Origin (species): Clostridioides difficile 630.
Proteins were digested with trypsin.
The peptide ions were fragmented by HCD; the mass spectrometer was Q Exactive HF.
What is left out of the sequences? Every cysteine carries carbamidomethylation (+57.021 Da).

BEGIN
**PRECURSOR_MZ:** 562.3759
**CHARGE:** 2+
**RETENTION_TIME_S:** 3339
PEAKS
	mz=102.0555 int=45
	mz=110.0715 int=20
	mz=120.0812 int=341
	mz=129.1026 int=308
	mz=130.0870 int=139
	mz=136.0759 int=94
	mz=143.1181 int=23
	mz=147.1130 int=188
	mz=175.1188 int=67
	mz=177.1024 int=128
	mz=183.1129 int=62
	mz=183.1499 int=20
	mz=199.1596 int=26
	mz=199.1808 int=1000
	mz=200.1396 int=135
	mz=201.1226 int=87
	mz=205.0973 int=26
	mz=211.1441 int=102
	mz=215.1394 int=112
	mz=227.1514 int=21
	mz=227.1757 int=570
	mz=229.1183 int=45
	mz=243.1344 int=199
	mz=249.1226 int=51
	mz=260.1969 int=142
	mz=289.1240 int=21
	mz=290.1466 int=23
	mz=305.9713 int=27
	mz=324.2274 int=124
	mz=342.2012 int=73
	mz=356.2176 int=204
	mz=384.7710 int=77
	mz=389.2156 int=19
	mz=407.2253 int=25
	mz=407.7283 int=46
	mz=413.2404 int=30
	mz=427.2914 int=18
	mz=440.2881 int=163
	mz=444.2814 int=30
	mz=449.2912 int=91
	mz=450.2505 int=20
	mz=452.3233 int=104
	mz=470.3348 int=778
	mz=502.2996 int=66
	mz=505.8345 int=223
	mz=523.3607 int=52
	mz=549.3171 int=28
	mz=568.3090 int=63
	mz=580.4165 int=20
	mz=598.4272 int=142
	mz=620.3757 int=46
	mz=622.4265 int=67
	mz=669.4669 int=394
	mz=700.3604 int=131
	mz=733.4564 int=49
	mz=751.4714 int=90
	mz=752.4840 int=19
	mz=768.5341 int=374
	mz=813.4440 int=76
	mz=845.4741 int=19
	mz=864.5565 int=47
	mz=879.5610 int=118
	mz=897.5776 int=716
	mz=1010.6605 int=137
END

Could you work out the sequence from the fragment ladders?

Neutral precursor mass: 1122.737 Da, from m/z 562.3759 at charge 2+.

y ions: C-terminus first, starting mass water plus a proton (19.018):
y1 147.1130: +128.0952 = K
y2 260.1969: +113.0839 = L/I
y4 470.3348: +210.1379 = a mass that would fit L/I + P
y5 598.4272: +128.0924 = K
y6 669.4669: +71.0397 = A
y7 768.5341: +99.0672 = V
y8 897.5776: +129.0435 = E
y9 1010.6605: +113.0829 = L/I
Delta mass, final y ion to intact peptide (MH+): 113.08 = L/I

b ladder, starting at 1.007 for a proton, read from the N-terminus:
b2 227.1757: +226.1684 = maybe L/I + L/I
b3 356.2176: +129.0419 = E
b? 751.4714: +395.2538 = a gap of unknown composition
b? 864.5565: +113.0851 = L/I
(MH+ - H2O) less the final b ion: 241.18 = a mass that would fit K + L/I

Given the precursor mass, the b ion at 751.4714 and the y ion at 470.3348 break bonds that are 97.05 apart: P

ILEVAKPLLK matches; calculated mass 1122.738 Da. These steps cannot tell L from I.

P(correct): 99%
Matched peaks: 147.11: y1 +K | 260.20: y2 +L | 470.33: y4 +PL | 598.43: y5 +K | 669.47: y6 +A | 768.53: y7 +V | 384.77: y7++ | 897.58: y8 +E | 449.29: y8++ | 1010.66: y9 +L | 505.83: y9++ | 227.18: b2 +IL | 356.22: b3 +E | 751.47: b7 | 864.56: b8 +L | 129.10: y1-H2O | 130.09: y1-NH3 | 452.32: y4-H2O | 879.56: y8-H2O | 440.29: y8-H2O++ | 733.46: b7-H2O | 199.18: a2 | 183.15: int PL-CO | 200.14: int AK | 201.12: int EV-CO | 211.14: int PL | 215.14: int LE-CO | 229.12: int EV | 243.13: int LE | 324.23: int PLL | 342.20: int LEV | 413.24: int LEVA | 102.06: immonium E